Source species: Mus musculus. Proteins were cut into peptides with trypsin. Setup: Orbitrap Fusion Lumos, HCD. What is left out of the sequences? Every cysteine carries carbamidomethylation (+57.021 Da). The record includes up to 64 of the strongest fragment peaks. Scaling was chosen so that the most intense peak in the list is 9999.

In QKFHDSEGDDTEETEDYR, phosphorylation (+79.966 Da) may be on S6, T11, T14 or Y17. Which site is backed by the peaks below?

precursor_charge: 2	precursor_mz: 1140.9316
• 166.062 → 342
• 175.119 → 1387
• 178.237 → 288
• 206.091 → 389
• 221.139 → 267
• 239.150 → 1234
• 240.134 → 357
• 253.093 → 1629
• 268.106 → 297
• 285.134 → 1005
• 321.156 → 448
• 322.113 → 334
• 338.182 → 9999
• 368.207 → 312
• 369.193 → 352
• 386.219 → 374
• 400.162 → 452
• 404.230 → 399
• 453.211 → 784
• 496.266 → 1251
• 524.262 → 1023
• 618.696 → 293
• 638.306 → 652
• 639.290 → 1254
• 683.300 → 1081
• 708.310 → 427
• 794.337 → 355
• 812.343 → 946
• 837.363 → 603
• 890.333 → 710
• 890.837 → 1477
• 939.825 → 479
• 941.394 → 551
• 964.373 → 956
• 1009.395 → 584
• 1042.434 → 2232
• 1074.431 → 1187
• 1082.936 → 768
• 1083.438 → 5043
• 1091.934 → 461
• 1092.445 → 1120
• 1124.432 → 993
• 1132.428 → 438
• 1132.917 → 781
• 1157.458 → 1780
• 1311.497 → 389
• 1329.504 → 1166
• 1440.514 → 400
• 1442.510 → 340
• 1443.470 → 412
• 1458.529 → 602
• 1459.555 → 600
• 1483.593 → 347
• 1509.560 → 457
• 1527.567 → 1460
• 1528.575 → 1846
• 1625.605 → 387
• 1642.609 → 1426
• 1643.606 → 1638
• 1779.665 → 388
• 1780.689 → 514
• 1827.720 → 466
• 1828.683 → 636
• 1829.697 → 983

The ion evidence from y8 at 1042.434, y9 at 1157.458 and y11 at 1329.504 matches a modified S6 and not a modification on T11. Take y8 at 1042.434, y9 at 1157.458 and y11 at 1329.504: this evidence fits S6 and not T14. A modification at S6 accounts for y2 at 338.182, y8 at 1042.434 and y9 at 1157.458, whereas one at Y17 does not. With the modification at S6, the peptide reads QKFHDS(ph)EGDDTEETEDYR.

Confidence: high
Matched peaks: y1 +R (175.119) | y2 +Y (338.182) | y3 +D (453.211) | y5 +TE (683.300) | y6 +E (812.343) | y7 +E (941.394) | y8 +T (1042.434) | y9 +D (1157.458) | y11 +GD (1329.504) | y12 +E (1458.529) | b3 +QKF (404.230) | b8 (1009.395) | b15 (1828.683) | y2-NH3 (321.156) | y6-H2O (794.337) | y11-H2O (1311.497) | y13-H3PO4 (1527.567) | y14-H3PO4 (1642.609) | y15-H3PO4 (1779.665) | y15-H3PO4^2 (890.333) | b2-H2O (239.150) | b2-NH3 (240.134) | b3-H2O (386.219) | b4-NH3 (524.262) | b5-H2O (638.306) | b5-NH3 (639.290) | parent-H3PO4^2 (1091.934) | parent-NH3^2 (1132.428) | internal HD (253.093) | internal FH (285.134) | internal FHD (400.162) | y15-H3PO4^2 isotope (890.837) | parent-H3PO4^2 isotope (1092.445) | y13-H3PO4 isotope (1528.575) | y14-H3PO4 isotope (1643.606) | b15 isotope (1829.697)